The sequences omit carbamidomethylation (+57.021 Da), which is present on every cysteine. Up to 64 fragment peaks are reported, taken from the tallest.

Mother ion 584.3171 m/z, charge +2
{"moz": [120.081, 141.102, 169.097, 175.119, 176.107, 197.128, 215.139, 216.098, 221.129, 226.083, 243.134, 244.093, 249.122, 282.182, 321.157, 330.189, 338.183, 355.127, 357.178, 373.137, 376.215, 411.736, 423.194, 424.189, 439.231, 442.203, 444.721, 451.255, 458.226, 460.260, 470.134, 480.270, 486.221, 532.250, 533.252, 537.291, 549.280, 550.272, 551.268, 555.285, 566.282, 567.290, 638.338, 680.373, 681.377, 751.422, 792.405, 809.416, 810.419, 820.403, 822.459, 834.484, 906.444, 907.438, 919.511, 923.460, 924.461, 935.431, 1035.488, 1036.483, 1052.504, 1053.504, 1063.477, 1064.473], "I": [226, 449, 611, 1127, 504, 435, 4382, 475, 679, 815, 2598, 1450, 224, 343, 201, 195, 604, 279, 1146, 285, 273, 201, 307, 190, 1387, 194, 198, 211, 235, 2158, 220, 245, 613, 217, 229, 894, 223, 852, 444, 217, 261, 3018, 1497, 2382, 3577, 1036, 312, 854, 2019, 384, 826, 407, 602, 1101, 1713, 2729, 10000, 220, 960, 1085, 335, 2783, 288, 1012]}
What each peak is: 175.119 (y1+ +R); 480.270 (y4+ +PHA); 537.291 (y5+ +G); 638.338 (y6+ +T); 751.422 (y7+ +L); 376.215 (y7++); 822.459 (y8+ +A); 411.736 (y8++); 919.511 (y9+ +P); 460.260 (y9++); 249.122 (b2+ +FT); 451.255 (y9-H2O++); 221.129 (a2+); 120.081 (imm(F))
ID: FTPALTGPHAR 0.99
Chemical formula: C53H82N16O14
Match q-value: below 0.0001
Protein's organism: Mycobacterium tuberculosis
Neutral mass: 1166.620 Da
Order not fixed by the main ion series: F1-T2, P8-A10

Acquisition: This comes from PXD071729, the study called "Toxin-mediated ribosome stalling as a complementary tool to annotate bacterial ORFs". Organism: Mycobacterium tuberculosis H37Rv. The proteins had been digested by trypsin. MS used: Orbitrap Eclipse.